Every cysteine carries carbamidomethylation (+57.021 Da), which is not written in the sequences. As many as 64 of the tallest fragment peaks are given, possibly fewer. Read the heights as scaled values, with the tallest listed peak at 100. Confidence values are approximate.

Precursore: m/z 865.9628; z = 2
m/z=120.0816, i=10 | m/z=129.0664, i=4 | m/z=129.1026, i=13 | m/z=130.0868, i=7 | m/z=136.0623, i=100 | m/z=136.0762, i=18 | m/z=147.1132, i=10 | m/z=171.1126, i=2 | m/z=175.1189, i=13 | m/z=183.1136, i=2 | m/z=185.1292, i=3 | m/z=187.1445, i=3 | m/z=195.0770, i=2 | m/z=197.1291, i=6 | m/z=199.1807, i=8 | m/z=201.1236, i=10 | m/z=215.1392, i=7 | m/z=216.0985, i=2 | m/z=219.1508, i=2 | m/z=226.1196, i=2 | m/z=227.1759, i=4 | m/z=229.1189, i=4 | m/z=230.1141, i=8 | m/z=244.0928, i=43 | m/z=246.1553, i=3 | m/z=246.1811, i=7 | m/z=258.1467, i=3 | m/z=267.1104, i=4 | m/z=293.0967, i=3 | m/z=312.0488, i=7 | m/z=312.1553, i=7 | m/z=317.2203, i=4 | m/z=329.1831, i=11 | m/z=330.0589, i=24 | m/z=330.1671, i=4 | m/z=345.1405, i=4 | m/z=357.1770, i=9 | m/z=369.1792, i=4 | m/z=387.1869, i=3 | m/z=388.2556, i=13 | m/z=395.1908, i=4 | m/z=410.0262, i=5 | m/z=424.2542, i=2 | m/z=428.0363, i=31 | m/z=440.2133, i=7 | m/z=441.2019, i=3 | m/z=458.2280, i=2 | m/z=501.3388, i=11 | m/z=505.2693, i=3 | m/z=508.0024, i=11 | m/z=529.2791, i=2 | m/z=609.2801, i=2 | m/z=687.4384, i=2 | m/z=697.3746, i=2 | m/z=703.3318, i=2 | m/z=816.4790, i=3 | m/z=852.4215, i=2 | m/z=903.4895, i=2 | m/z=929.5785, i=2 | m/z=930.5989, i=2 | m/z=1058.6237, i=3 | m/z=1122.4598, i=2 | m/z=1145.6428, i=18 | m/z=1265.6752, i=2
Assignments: 147.1132 y1 +K, 246.1811 y2 +V, 317.2203 y3 +A, 388.2556 y4 +A, 501.3388 y5 +I, 687.4384 y7 +SV, 816.4790 y8 +E, 929.5785 y9 +I, 1058.6237 y10 +E, 1145.6428 y11 +S, 129.0664 b2 +AG, 244.0928 b3 +D, 357.1770 b4 +L, 458.2280 b5 +T, 129.1026 y1-H2O, 130.0868 y1-NH3, 440.2133 b5-H2O, 216.0985 a3, 329.1831 a4, 312.1553 internal DLT-H2O, 330.1671 internal DLT, 345.1405 internal QSE, 387.1869 internal GDLT
Best hit: AGDLTQSEIESVIAAVK (confidence 99%)
Modifications: none
Theoretical neutral mass: 1729.9098 Da
Error: +0.7 ppm
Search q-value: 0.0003

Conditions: Cleaved with trypsin.